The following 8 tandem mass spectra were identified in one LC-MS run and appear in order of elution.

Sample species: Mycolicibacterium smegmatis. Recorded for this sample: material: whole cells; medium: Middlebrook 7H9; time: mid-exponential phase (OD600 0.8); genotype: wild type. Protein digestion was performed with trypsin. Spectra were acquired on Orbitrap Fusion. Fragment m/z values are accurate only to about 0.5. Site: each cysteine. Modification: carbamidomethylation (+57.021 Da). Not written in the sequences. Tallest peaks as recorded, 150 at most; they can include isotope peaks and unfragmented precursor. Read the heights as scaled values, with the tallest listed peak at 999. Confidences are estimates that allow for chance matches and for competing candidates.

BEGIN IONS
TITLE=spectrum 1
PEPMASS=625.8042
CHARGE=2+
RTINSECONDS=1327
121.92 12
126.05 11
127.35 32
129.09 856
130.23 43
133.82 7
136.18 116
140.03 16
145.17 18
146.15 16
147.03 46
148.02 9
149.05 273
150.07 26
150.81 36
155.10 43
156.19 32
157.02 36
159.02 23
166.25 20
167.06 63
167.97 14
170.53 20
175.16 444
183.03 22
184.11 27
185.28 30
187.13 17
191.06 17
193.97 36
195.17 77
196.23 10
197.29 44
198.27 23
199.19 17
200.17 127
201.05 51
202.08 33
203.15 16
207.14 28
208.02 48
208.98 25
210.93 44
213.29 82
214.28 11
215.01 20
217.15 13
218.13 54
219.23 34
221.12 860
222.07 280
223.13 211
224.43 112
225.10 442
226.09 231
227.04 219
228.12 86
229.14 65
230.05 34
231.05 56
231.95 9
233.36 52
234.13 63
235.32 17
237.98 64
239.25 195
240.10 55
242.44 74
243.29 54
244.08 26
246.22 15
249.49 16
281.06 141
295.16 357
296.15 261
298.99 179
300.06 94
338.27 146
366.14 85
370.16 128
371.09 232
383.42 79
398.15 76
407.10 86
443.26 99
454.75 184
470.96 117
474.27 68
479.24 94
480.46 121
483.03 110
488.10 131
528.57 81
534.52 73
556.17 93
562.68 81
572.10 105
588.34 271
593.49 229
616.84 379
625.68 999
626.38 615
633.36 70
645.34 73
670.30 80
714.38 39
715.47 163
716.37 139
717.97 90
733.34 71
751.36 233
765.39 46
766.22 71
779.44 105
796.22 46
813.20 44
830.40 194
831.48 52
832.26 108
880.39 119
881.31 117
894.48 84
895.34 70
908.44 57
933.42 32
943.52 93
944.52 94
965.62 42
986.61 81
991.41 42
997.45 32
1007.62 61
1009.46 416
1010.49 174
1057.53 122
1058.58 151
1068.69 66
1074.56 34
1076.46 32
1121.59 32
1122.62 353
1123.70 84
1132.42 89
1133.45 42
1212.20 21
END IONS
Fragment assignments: 175.16 = y(1) +R; 588.34 = y(6); 751.36 = y(7) +Y; 880.39 = y(8) +E; 1009.46 = y(9) +E; 1122.62 = y(10) +L; 1076.46 = b(10); 370.16 = y(3)-NH3; 733.34 = y(7)-H2O; 991.41 = y(9)-H2O; 225.10 = b(2)-NH3; 645.34 = b(5)-H2O; 943.52 = b(9)-H2O; 944.52 = b(9)-NH3; 1058.58 = b(10)-H2O; 779.44 = a(7); 616.84 = prec-H2O^2; 136.18 = immonium Y; 1010.49 = y(9) 13C; 1123.70 = y(10) 13C
Putative peptide: KLEEYGSGPDR
Reliability: almost certain, 99%
PTMs: none; Intensity explained: 24%; From protein: Aminoglycoside phosphotransferase (MSMEG_0270, A0QP47); Order not fixed by the main ion series: G6-D10

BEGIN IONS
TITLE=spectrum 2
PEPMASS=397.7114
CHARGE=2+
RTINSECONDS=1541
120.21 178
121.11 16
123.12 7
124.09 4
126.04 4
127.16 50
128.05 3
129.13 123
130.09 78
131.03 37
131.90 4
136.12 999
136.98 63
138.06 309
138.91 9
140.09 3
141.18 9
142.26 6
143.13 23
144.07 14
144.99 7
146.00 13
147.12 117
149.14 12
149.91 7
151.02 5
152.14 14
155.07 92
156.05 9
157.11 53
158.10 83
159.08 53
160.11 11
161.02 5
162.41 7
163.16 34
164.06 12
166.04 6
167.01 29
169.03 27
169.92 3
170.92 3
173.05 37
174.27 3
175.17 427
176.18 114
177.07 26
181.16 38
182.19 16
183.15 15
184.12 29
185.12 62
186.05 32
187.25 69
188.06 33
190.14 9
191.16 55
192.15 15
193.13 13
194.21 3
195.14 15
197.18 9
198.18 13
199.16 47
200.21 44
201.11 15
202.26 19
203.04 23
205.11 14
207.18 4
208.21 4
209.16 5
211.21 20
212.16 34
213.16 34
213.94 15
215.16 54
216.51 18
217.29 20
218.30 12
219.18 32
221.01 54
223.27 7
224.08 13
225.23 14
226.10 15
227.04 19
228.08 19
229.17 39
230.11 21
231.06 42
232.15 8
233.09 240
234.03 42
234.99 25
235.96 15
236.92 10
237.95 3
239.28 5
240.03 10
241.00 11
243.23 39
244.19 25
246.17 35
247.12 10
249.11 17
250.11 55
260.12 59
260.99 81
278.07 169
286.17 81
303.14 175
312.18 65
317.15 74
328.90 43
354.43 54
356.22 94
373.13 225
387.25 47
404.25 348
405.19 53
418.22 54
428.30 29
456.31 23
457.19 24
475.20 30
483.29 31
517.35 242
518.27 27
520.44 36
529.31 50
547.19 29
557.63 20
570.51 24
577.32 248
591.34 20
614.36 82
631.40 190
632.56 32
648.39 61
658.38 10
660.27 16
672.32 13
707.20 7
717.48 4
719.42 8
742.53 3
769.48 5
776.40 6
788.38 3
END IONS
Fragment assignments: 175.17 = y(1) +R; 246.17 = y(2) +A; 303.14 = y(3) +G; 404.25 = y(4) +T; 517.35 = y(5) +I; 631.40 = y(6) +N; 278.07 = b(2) +YN; 157.11 = y(1)-H2O; 158.10 = y(1)-NH3; 229.17 = y(2)-NH3; 286.17 = y(3)-NH3; 387.25 = y(4)-NH3; 614.36 = y(6)-NH3; 260.12 = b(2)-H2O; 260.99 = b(2)-NH3; 373.13 = b(3)-H2O; 475.20 = b(4)-NH3; 250.11 = a(2); 405.19 = y(4) 13C; 518.27 = y(5) 13C; 632.56 = y(6) 13C
Putative peptide: YNITGAR
Reliability: almost certain, 99%
PTMs: none; Intensity explained: 33%; From protein: Queuine tRNA-ribosyltransferase (tgt, A0R5U3); Order not fixed by the main ion series: none

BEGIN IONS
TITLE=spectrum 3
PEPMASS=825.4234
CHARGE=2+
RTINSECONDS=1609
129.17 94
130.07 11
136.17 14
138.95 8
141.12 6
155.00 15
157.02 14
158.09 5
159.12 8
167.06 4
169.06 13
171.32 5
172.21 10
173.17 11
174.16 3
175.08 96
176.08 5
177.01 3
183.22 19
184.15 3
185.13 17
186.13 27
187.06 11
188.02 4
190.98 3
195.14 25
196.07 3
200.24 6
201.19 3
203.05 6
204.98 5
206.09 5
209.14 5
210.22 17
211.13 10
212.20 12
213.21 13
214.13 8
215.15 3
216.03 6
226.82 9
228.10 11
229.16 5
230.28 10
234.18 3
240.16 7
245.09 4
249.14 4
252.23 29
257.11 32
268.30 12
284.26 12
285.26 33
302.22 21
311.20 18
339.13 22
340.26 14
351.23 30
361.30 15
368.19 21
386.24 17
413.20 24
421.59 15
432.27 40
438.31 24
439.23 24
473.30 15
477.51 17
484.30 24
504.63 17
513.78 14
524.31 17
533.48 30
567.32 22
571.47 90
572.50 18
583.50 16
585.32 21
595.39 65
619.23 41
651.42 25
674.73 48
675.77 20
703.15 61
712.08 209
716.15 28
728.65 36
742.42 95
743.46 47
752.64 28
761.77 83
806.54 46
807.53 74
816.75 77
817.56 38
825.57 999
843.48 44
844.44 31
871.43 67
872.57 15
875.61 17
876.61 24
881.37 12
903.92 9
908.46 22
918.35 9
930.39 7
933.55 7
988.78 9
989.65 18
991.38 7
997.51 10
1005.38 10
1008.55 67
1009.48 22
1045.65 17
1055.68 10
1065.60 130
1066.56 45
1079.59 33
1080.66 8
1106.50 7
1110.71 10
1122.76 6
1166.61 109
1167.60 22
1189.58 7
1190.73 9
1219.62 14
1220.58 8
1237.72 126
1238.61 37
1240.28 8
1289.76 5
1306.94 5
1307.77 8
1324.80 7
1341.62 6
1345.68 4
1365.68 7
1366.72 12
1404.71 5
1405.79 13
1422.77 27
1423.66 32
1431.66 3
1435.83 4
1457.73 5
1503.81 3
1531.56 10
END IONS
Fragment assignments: 175.08 = y(1) +R; 361.30 = y(3) +SV; 432.27 = y(4) +A; 595.39 = y(5) +Y; 742.42 = y(6) +F; 871.43 = y(7) +E; 1008.55 = y(8) +H; 1065.60 = y(9) +G; 533.48 = y(9)^2; 1166.61 = y(10) +T; 1237.72 = y(11) +A; 1365.68 = y(12) +Q; 1422.77 = y(13) +G; 712.08 = y(13)^2; 761.77 = y(14)^2 +V; 285.26 = b(3) +KVG; 413.20 = b(4) +Q; 484.30 = b(5) +A; 585.32 = b(6) +T; 908.46 = b(9) +GHE; 1055.68 = b(10) +F; 1289.76 = b(12) +YA; 524.31 = y(9)-H2O^2; 1219.62 = y(11)-H2O; 1404.71 = y(13)-H2O; 1405.79 = y(13)-NH3; 1503.81 = y(14)-H2O; 210.22 = b(2)-H2O; 268.30 = b(3)-NH3; 567.32 = b(6)-H2O; 1457.73 = b(14)-H2O; 200.24 = a(2); 816.75 = prec-H2O^2; 136.17 = immonium Y; 743.46 = y(6) 13C; 872.57 = y(7) 13C; 1009.48 = y(8) 13C; 1066.56 = y(9) 13C; 1167.60 = y(10) 13C; 1238.61 = y(11) 13C
Putative peptide: KVGQATGHEFYASVR
Reliability: almost certain, 99%
PTMs: none; Intensity explained: 38%; From protein: GTPase Der (engA, I7FF59); Order not fixed by the main ion series: S13-V14

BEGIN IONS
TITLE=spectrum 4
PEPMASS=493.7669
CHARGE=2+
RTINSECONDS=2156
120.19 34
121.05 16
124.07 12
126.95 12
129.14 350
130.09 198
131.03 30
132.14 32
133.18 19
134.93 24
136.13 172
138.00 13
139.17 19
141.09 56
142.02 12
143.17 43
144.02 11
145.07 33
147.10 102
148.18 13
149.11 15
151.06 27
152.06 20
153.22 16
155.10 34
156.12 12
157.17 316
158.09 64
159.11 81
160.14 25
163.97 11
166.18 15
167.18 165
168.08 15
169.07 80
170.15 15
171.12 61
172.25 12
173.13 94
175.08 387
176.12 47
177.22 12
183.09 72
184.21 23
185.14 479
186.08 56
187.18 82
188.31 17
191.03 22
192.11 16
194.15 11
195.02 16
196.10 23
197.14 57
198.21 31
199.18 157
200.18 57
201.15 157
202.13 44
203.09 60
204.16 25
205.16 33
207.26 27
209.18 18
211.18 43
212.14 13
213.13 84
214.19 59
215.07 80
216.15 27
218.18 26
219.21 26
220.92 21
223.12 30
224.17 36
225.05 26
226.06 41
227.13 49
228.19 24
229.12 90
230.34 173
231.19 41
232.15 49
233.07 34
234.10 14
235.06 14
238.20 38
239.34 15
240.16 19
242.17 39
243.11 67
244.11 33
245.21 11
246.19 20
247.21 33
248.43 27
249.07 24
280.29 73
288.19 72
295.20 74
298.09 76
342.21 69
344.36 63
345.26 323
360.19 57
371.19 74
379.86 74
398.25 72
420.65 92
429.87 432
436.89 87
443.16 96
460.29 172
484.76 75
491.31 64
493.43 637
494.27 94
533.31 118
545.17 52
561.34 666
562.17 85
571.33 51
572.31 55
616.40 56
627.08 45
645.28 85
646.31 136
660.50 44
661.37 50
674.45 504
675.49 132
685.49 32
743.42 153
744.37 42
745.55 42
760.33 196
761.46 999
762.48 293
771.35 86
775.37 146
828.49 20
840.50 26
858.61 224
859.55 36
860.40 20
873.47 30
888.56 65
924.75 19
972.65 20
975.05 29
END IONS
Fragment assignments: 175.08 = y(1) +R; 345.26 = y(3) +AV; 460.29 = y(4) +D; 561.34 = y(5) +T; 674.45 = y(6) +L; 761.46 = y(7) +S; 858.61 = y(8) +P; 429.87 = y(8)^2; 129.14 = b(2) +GA; 226.06 = b(3) +P; 157.17 = y(1)-H2O; 743.42 = y(7)-H2O; 840.50 = y(8)-H2O; 295.20 = b(4)-H2O; 562.17 = y(5) 13C; 675.49 = y(6) 13C; 762.48 = y(7) 13C; 859.55 = y(8) 13C
Putative peptide: GAPSLTDAVR
Reliability: almost certain, 99%
PTMs: none; Intensity explained: 41%; From protein: Coproporphyrinogen III oxidase (hemY, I7FCD0); Order not fixed by the main ion series: G1-A2, A8-V9

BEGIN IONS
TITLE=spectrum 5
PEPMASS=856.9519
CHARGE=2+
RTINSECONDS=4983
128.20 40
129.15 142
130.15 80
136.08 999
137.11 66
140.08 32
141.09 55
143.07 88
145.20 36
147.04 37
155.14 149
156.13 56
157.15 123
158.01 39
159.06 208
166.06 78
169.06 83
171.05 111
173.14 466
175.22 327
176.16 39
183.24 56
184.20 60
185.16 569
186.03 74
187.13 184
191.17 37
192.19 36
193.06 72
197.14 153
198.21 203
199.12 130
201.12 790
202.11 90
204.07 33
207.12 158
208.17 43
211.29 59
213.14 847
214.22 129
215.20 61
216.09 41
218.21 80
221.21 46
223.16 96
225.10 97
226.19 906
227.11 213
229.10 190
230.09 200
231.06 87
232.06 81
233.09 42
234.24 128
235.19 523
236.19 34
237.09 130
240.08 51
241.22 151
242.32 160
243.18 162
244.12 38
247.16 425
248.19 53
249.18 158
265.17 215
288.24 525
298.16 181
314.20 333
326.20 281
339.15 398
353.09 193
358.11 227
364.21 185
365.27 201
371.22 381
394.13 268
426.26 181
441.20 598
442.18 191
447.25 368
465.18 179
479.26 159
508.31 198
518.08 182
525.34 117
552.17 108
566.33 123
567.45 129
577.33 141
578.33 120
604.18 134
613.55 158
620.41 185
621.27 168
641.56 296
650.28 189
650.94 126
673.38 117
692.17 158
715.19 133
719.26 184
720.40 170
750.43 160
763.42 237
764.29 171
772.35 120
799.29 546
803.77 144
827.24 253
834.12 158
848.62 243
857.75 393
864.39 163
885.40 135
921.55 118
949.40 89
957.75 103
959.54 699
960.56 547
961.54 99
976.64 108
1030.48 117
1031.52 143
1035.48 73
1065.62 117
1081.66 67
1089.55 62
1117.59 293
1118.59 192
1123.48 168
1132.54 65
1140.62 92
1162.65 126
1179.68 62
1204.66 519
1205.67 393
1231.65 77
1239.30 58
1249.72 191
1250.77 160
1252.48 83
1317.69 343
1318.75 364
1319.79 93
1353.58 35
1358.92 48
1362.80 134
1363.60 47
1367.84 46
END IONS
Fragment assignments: 175.22 = y(1) +R; 288.24 = y(2) +I; 577.33 = y(5) +SSD; 763.42 = y(6) +W; 959.54 = y(8) +PV; 1030.48 = y(9) +A; 1117.59 = y(10) +S; 1204.66 = y(11) +S; 1317.69 = y(12) +L; 171.05 = b(2) +GI; 157.15 = y(1)-H2O; 143.07 = a(2); 159.06 = immonium W; 960.56 = y(8) 13C; 1205.67 = y(11) 13C
Putative peptide: GIPQLSSAPVWSSDIR
Reliability: almost certain, 99%
PTMs: none; Intensity explained: 17%; From protein: UDP-N-acetylglucosamine 1-carboxyvinyltransferase (murA, I7FIQ1); Order not fixed by the main ion series: G1-I2, P3-Q4, P9-V10, S12-D14

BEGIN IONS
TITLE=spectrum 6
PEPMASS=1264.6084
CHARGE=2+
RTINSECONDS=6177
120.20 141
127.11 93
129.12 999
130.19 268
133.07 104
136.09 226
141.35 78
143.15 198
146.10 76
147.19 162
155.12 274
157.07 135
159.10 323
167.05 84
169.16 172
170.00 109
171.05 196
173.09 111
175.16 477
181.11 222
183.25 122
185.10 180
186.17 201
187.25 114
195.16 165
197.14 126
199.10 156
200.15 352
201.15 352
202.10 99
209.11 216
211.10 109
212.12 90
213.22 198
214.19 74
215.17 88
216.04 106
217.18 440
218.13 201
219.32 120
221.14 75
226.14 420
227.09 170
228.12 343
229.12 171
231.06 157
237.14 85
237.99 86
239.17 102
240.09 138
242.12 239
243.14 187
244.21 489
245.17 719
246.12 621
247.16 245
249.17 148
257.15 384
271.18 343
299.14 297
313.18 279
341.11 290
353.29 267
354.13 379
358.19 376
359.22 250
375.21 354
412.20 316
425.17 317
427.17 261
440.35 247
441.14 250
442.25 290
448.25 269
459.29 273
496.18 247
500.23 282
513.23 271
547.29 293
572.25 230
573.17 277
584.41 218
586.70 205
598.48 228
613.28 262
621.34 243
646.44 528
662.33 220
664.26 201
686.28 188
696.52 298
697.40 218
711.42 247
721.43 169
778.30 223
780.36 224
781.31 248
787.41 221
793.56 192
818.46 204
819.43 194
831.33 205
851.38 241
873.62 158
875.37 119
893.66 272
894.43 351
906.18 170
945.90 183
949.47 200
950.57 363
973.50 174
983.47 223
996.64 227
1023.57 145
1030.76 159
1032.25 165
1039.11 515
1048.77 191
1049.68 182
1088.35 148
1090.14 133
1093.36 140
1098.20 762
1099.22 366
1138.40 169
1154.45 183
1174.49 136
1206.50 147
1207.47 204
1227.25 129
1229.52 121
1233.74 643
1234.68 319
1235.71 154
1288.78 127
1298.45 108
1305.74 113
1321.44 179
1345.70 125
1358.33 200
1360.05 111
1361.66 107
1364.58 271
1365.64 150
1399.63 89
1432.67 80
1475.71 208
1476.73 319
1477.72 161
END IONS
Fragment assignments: 175.16 = y(1) +R; 448.25 = y(4) +MAA; 547.29 = y(5) +V; 646.44 = y(6) +V; 818.46 = y(8) +GD; 949.47 = y(9) +M; 1206.50 = y(12) +SAV; 1475.71 = y(15) +PTA; 245.17 = b(2) +LM; 228.12 = y(2)-H2O; 780.36 = b(7)-NH3; 851.38 = b(8)-NH3; 217.18 = a(2); 584.41 = a(5); 120.20 = immonium F; 136.09 = immonium Y
Putative peptide: LMFYGQGAGGAPTASAVMGDVVMAAR
Reliability: highly likely, 90%
PTMs: none; Intensity explained: 14%; From protein: Homoserine dehydrogenase (MSMEG_4957, A0R221); Order not fixed by the main ion series: L1-M2, F3-A11, P12-A14, S15-V17, G19-D20, M23-A25

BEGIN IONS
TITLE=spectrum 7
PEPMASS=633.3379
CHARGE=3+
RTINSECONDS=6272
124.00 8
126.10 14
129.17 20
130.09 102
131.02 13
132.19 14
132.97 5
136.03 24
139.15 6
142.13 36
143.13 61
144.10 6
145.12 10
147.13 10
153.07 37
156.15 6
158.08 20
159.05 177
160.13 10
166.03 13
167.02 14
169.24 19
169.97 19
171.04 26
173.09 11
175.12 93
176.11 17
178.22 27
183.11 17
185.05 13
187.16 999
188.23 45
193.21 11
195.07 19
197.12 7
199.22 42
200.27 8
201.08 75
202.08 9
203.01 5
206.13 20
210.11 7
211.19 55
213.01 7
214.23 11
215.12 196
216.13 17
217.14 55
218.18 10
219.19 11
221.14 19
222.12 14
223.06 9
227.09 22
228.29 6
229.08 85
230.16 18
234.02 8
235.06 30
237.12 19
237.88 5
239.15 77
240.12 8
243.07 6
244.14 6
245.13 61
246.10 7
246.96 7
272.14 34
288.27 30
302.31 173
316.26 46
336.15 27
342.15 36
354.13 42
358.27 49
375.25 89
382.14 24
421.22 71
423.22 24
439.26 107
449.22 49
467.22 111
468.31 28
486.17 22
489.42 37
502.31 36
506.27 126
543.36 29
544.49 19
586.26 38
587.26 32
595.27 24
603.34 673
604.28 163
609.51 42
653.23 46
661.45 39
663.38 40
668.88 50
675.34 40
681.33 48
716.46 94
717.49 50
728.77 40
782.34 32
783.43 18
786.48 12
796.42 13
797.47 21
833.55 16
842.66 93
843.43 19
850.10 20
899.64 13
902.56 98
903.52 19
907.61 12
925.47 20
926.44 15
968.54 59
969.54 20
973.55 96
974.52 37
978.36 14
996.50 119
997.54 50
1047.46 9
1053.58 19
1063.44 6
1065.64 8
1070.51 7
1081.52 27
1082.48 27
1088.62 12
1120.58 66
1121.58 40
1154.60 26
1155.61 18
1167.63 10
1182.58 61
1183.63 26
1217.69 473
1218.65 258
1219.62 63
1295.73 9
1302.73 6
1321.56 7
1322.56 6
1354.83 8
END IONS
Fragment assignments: 175.12 = y(1) +R; 375.25 = y(3) +LS; 506.27 = y(4) +M; 603.34 = y(5) +P; 302.31 = y(5)^2; 716.46 = y(6) +L; 902.56 = y(7) +W; 973.55 = y(8) +A; 1120.58 = y(9) +F; 1217.69 = y(10) +P; 609.51 = y(10)^2; 842.66 = y(14)^2; 215.12 = b(2) +TL; 681.33 = b(6); 925.47 = b(8) +PF; 996.50 = b(9) +A; 1182.58 = b(10) +W; 158.08 = y(1)-NH3; 245.13 = y(2)-NH3; 358.27 = y(3)-NH3; 663.38 = b(6)-H2O; 187.16 = a(2); 159.05 = immonium W; 604.28 = y(5) 13C; 717.49 = y(6) 13C; 903.52 = y(7) 13C; 974.52 = y(8) 13C; 997.54 = b(9) 13C; 1121.58 = y(9) 13C; 1183.63 = b(10) 13C; 1218.65 = y(10) 13C
Putative peptide: TLLDTHPFAWLPMLSR
Reliability: almost certain, 99%
PTMs: none; Intensity explained: 61%; Order not fixed by the main ion series: T1-L2, L3-H6, L14-S15

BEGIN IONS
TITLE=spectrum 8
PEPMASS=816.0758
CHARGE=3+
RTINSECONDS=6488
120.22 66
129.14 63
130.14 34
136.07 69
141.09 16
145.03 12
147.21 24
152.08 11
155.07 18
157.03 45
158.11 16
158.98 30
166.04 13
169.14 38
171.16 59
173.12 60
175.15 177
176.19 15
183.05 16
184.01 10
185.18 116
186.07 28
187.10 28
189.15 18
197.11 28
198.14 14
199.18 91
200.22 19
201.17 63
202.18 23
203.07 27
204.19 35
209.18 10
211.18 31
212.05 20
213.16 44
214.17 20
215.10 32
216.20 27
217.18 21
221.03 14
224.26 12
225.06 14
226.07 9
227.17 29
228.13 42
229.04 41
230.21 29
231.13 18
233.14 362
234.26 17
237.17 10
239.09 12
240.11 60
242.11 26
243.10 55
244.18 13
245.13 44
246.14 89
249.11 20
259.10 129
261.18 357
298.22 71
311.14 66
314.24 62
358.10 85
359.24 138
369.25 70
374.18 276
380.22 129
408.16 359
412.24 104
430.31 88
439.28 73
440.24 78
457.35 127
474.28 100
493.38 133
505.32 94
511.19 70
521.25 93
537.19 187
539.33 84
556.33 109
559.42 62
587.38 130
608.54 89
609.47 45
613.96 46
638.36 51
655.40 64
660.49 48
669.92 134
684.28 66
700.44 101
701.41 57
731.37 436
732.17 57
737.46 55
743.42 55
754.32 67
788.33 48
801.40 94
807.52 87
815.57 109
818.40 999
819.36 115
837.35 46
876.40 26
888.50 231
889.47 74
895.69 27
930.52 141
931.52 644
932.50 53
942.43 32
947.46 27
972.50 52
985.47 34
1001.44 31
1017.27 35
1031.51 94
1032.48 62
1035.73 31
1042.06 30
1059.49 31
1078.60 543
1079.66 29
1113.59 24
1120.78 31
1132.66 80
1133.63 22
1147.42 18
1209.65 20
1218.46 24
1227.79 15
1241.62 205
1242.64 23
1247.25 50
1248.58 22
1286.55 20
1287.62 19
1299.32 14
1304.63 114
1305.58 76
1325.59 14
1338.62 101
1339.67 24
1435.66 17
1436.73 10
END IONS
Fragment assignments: 175.15 = y(1) +R; 246.14 = y(2) +A; 359.24 = y(3) +L; 474.28 = y(4) +D; 587.38 = y(5) +L; 700.44 = y(6) +L; 408.16 = y(7)^2 +D; 930.52 = y(8) +D; 1031.51 = y(9) +T; 1132.66 = y(10) +T; 1304.63 = y(12) +GD; 1435.66 = y(13) +M; 129.14 = b(2) +AG; 243.10 = b(3) +N; 358.10 = b(4) +D; 556.33 = b(6) +VV; 655.40 = b(7) +V; 228.13 = y(2)-H2O; 440.24 = b(5)-NH3; 539.33 = b(6)-NH3; 638.36 = b(7)-NH3; 737.46 = b(8)-NH3; 807.52 = b(17)-H2O^2; 215.10 = a(3); 457.35 = b(5) or y(4)-NH3; 701.41 = y(6) 13C; 1032.48 = y(9) 13C; 1133.63 = y(10) 13C; 1305.58 = y(12) 13C; 1436.73 = y(13) 13C
Putative peptide: AGNDVVVVVSAMGDTTDDLLDLAR
Reliability: almost certain, 99%
PTMs: none; Intensity explained: 23%; From protein: Aspartokinase (ask, I7GFK4); Order not fixed by the main ion series: A1-G2, V8-A11, G13-D14